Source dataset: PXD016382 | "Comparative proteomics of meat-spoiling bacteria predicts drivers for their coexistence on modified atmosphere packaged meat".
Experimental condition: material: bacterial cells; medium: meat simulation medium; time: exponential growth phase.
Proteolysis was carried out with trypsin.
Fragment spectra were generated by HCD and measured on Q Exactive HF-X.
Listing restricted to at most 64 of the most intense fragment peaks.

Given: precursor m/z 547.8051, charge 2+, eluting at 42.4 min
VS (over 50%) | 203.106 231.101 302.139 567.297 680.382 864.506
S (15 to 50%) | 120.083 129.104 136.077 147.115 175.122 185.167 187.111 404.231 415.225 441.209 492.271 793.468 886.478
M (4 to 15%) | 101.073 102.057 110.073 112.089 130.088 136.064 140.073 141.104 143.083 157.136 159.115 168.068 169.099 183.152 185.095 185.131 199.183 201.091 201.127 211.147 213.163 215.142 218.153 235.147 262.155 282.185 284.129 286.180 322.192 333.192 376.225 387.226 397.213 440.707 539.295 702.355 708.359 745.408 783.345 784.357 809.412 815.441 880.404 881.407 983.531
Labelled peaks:
- 102.057: imm. E
- 112.089: imm. R-NH3
- 136.077: imm. Y
- 143.083: internal-AA
- 157.136: internal-AL-CO
- 175.122: y1
- 185.131: internal-AL
- 201.091: internal-EA
- 203.106: a2
- 231.101: b2
- 262.155: y2
- 284.129: b3-H2O
- 302.139: b3
- 333.192: y3
- 387.226: a4
- 397.213: b4-H2O
- 404.231: y4
- 415.225: b4
- 539.295: parent-NH3(2+)
- 567.297: y5
- 680.382: y6
- 793.468: y7
- 815.441: b8-H2O
- 864.506: y8
Match: TEALLYAASR 99%
PTMs: none
Elemental formula: C48H79N13O16
Calculated monoisotopic mass: 1093.5768 Da
Matched intensity: 64%
Cleavages seen: 8 of 9
Protein's organism: Brochothrix thermosphacta
Observed mass: 1093.596 Da
Residues whose order the peaks leave open: T1-E2